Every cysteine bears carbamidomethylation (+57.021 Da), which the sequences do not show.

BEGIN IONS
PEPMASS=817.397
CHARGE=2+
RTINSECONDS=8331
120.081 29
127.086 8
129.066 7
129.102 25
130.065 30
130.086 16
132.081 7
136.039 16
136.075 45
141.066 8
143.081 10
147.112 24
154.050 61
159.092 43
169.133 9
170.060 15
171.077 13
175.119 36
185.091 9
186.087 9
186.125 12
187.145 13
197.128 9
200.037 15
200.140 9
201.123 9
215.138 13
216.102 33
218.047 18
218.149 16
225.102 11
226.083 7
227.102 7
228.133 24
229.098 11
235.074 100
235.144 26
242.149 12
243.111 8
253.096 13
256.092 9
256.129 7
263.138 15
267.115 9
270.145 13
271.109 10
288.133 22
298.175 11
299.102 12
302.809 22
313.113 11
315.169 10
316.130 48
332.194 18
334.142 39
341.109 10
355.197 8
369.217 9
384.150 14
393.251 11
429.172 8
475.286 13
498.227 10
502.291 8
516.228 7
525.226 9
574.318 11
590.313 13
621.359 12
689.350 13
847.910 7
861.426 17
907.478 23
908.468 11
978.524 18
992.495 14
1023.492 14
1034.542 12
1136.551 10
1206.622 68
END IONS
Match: WELNVMTADELNAK - high, 99%
Chemical formula: C71H112N18O24S
Explained intensity: 20%
Source protein: Transcription termination/antitermination protein NusA (nusA, B4F2B8)
Organism: Proteus mirabilis
Observed mass: 1632.779 Da
Annotated peaks:
129.10  y1-H2O
130.09  y1-NH3
147.11  y1
159.09  imm. W
200.14  y2-H2O
201.12  y2-NH3
218.15  y2
288.13  a2
315.17  y3-NH3
316.13  b2
332.19  y3
574.32  y5
689.35  y6
861.43  y8
Likely interfering peptide: SM[+15.9949]VYLDGTELDFVK/2 at m/z 816.90, with b2 235.07, b3 334.14, y3 393.25, y5 621.36, y8 908.47, y9 1023.49

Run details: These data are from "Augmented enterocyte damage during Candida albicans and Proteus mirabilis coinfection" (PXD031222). The study covers Candida albicans and Proteus mirabilis HI4320. Sample conditions: strain: HI4320; medium: KBM cell culture medium; treatment: none (unconditioned medium); time: 5 h. Digestion enzyme: trypsin. The instrument was Q Exactive HF.